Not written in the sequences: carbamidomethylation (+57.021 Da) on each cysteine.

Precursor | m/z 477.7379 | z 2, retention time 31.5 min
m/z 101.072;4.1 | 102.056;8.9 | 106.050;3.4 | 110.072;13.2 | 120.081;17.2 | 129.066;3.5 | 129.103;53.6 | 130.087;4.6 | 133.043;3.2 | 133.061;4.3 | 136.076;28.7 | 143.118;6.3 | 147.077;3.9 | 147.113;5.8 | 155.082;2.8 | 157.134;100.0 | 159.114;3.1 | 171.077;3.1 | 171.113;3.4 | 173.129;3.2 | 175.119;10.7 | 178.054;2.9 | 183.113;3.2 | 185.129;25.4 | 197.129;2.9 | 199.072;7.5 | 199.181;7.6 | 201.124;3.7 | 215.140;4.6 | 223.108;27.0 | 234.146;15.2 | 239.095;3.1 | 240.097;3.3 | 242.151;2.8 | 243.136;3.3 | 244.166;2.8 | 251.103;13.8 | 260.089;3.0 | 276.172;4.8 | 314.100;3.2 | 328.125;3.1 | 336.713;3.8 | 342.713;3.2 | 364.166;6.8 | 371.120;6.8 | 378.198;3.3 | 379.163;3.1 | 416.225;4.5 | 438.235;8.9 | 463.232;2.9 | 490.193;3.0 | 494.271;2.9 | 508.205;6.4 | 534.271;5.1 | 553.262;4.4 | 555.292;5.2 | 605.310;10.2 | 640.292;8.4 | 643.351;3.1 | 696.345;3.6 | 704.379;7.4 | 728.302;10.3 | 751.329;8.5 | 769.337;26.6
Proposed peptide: SYVAAVCGK
Reliability: fairly confident
Calculated mass: 953.4641 Da
Error: -2.9 ppm
Backbone bonds with an ion: 6 of 8
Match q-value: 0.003
Neutral mass: 953.461 Da
Specificity: one end was not made by the enzyme
Labelled peaks: 147.113 (y1) | 364.166 (y3) | 463.232 (y4) | 534.271 (y5) | 605.310 (y6) | 704.379 (y7) | 251.103 (b2) | 129.103 (y1-H2O) | 130.087 (y1-NH3) | 223.108 (a2) | 242.151 (internal VAA) | 133.043 (immonium C(cam)) | 136.076 (immonium Y)

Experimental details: Sample: Homo sapiens. Experimental condition: strain: SK-MEL-103; material: cells; treatment: bait: empty vector (FLAG-S); extract: tandem affinity purification (anti-FLAG then S-protein). The protease used was trypsin. Instrument: Q Exactive, HCD.